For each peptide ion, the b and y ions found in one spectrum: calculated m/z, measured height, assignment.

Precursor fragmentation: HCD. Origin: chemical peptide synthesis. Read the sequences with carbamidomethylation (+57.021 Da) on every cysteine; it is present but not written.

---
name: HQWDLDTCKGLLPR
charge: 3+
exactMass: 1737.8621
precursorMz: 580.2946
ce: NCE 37
mz: [175.119, 266.125, 272.172, 284.119, 342.232, 385.256, 422.247, 452.204, 472.771, 498.340, 530.284, 555.361, 567.231, 586.826, 644.340, 680.315, 683.456, 737.380, 795.342, 801.409, 843.487, 896.390, 944.535, 1056.420, 1059.562, 1172.646, 1287.673]
height: [10, 31, 24, 1, 5, 15, 6, 4, 7, 12, 3, 100, 18, 5, 6, 8, 33, 5, 16, 1, 17, 3, 14, 1, 14, 4, 6]
ann: ["y1", "b2", "y2", "b4^2", "y6^2", "y3", "y7^2", "b3", "y8^2", "y4", "y9^2", "y5", "b4", "y10^2", "y11^2", "b5", "y6", "y12^2", "b6", "y13^2", "y7", "b7", "y8", "b8", "y9", "y10", "y11"]

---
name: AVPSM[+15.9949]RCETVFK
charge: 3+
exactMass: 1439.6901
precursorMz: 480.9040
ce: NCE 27
mz: [147.113, 171.113, 294.181, 393.250, 470.239, 494.297, 543.757, 587.273, 623.340, 635.800, 685.334, 783.371]
height: [5, 12, 6, 1, 1, 1, 2, 10, 1, 100, 1, 1]
ann: ["y1", "b2", "y2", "y3", "y7^2", "y4", "y8^2", "y9^2", "y5", "y10^2", "y11^2", "y6"]

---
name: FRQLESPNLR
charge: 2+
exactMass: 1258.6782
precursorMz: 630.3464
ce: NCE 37
mz: [175.119, 288.203, 304.177, 337.685, 381.201, 402.246, 429.727, 432.235, 486.749, 499.299, 543.291, 545.319, 556.812, 586.331, 674.362, 715.373, 761.394, 828.457, 956.516, 972.490, 1085.574]
height: [98, 13, 48, 1, 5, 3, 6, 10, 4, 44, 5, 11, 14, 100, 63, 66, 62, 60, 85, 58, 12]
ann: ["y1", "y2", "b2", "b5^2", "b6^2", "y3", "b7^2", "b3", "b8^2", "y4", "b9^2", "b4", "y9^2", "y5", "b5", "y6", "b6", "y7", "y8", "b8", "b9"]

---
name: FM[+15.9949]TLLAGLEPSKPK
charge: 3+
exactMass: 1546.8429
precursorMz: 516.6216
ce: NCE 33
mz: [147.113, 244.166, 278.676, 295.111, 343.198, 372.261, 396.159, 428.250, 459.293, 463.769, 509.243, 520.311, 556.345, 622.327, 627.377, 685.388, 693.364, 700.895, 750.385, 798.472, 855.493, 863.470, 926.531, 1039.615]
height: [6, 26, 36, 8, 2, 7, 6, 4, 7, 3, 7, 9, 100, 8, 4, 17, 2, 3, 18, 2, 10, 3, 8, 4]
ann: ["y1", "y2", "y5^2", "b2", "y6^2", "y3", "b3", "y8^2", "y4", "y9^2", "b4", "y10^2", "y5", "b5", "y12^2", "y6", "b6", "y13^2", "b7", "y7", "y8", "b8", "y9", "y10"]